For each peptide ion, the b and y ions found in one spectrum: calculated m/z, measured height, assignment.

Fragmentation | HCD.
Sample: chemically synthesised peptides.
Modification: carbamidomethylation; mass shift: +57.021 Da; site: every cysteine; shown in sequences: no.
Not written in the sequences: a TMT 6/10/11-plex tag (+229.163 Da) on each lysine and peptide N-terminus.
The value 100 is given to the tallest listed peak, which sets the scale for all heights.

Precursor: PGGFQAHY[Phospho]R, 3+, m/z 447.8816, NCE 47
175.119 40 y1
278.107 17 y3^2
327.223 1 b1
384.244 49 b2
418.149 41 y2
441.266 100 b3
555.208 21 y3
588.334 13 b4
626.245 13 y4
716.393 3 b5

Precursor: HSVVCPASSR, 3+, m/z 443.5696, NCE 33
175.119 8 y1
184.118 3 b1^2
227.634 9 b2^2
259.140 15 y5^2
262.151 3 y2
277.168 15 b3^2
326.703 5 b4^2
339.155 4 y6^2
349.183 12 y3
367.229 18 b1
406.718 1 b5^2
420.220 19 y4
454.261 41 b2
517.273 100 y5
553.330 51 b3
652.398 29 b4
677.304 22 y6
776.372 6 y7
812.429 1 b5

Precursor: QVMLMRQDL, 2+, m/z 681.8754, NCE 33
132.102 2 y1
247.129 3 y2
358.229 33 b1
375.187 4 y3
457.297 19 b2
494.785 25 b6^2
531.289 4 y4
558.815 9 b7^2
588.338 20 b3
616.328 100 b8^2
662.329 6 y5
701.422 33 b4
775.413 5 y6
832.462 15 b5
906.454 14 y7
1005.522 19 y8

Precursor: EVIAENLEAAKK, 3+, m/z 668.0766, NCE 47
359.213 100 b1
367.270 1 y2^2
376.276 30 y1
402.789 2 y3^2
438.308 7 y4^2
458.281 70 b2
502.829 2 y5^2
559.371 2 y6^2
571.365 40 b3
616.392 1 y7^2
642.402 25 b4
716.432 2 y9^2
733.534 5 y2
771.445 19 b5
772.974 1 y10^2
804.571 5 y3
875.608 6 y4
885.488 14 b6
998.572 3 b7
1004.650 3 y5
1117.734 1 y6
1127.615 4 b8
1231.777 1 y7

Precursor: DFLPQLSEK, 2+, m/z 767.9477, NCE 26
345.197 19 b1
376.276 16 y1
465.777 2 y6^2
492.266 21 b2
505.318 4 y2
592.350 12 y3
605.350 100 b3
705.434 6 y4
830.461 7 b5
930.546 99 y6
943.545 8 b6
1030.577 2 b7
1043.630 12 y7
1159.620 7 b8
1190.698 12 y8

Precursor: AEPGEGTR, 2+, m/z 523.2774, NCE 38
175.119 47 y1
301.207 22 b1
333.188 60 y3
430.250 100 b2
584.324 23 b4
616.305 78 y6
713.367 49 b5
745.348 12 y7
770.388 25 b6
871.436 11 b7

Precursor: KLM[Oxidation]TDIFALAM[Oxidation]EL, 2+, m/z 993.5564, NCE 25
261.145 7 y2
408.180 35 y3
479.217 20 y4
587.428 6 b1
588.857 10 b6^2
592.301 12 y5
662.391 22 b7^2
663.338 4 y6
697.910 62 b8^2
754.452 85 b9^2
789.970 100 b10^2
810.407 6 y7
863.488 48 b11^2
923.491 4 y8
928.009 74 b12^2
1063.622 7 b5
1176.706 13 b6
1323.775 12 b7
1394.812 17 b8
1507.896 17 b9
1578.933 12 b10

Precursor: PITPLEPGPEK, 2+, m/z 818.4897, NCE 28
327.223 2 b1
376.276 28 y1
378.726 2 y5^2
440.307 52 b2
541.355 93 b3
548.316 2 y8^2
598.840 2 y9^2
602.371 11 y3
659.393 6 y4
751.492 10 b5
756.445 100 y5
880.534 46 b6
885.488 7 y6
998.572 2 y7
1034.608 2 b8
1095.625 30 y8
1196.672 8 y9
1260.704 3 b10
1309.756 1 y10

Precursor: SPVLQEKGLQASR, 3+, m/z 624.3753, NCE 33
175.119 46 y1
262.151 6 y2
317.202 89 b1
333.188 9 y3
461.247 9 y4
494.809 49 y7^2
513.323 24 b3
559.330 10 y8^2
574.331 4 y5
620.887 37 b7^2
626.407 16 b4
631.352 13 y6
649.398 24 b8^2
679.901 15 y10^2
705.940 24 b9^2
729.435 4 y11^2
754.466 6 b5
769.969 29 b10^2
777.962 100 y12^2
805.488 16 b11^2
849.004 32 b12^2
883.509 9 b6

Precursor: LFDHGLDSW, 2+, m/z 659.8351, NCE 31
205.097 11 y1
292.129 11 y2
343.254 4 b1
371.708 35 b4^2
400.219 77 b5^2
407.156 2 y3
456.761 16 b6^2
490.323 4 b2
514.274 100 b7^2
557.790 27 b8^2
605.350 56 b3
742.409 20 b4
799.430 17 b5
912.514 6 b6
976.416 1 y8
1027.541 10 b7
1114.573 1 b8

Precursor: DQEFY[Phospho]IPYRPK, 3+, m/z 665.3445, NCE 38
237.168 5 y2^2
315.218 23 y3^2
345.197 46 b1
376.276 16 y1
396.750 7 y4^2
445.276 54 y5^2
473.256 16 b2
473.328 100 y2
501.819 10 y6^2
602.298 33 b3
629.430 4 y3
696.868 18 y8^2
749.367 39 b4
761.352 22 b9^2
792.493 2 y4
809.879 2 b10^2
825.418 4 y10^2
889.546 28 y5
992.396 31 b5
1002.630 7 y6
1105.480 18 b6
1245.659 3 y7
1365.597 3 b8
1392.728 2 y8

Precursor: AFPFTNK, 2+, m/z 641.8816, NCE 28
301.207 61 b1
376.276 13 y1
418.247 5 y5^2
448.276 100 b2
490.319 9 y2
491.782 12 y6^2
591.366 14 y3
692.397 6 b4
738.435 7 y4
793.445 4 b5
835.488 87 y5
907.488 3 b6
982.556 22 y6

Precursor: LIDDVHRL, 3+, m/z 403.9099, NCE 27
132.102 3 y1
213.135 39 y3^2
262.669 53 y4^2
288.203 13 y2
320.182 12 y5^2
343.254 29 b1
377.696 5 y6^2
425.262 92 y3
456.338 21 b2
524.330 15 y4
539.814 4 b7^2
571.365 31 b3
639.357 10 y5
686.392 100 b4
754.384 9 y6
785.461 7 b5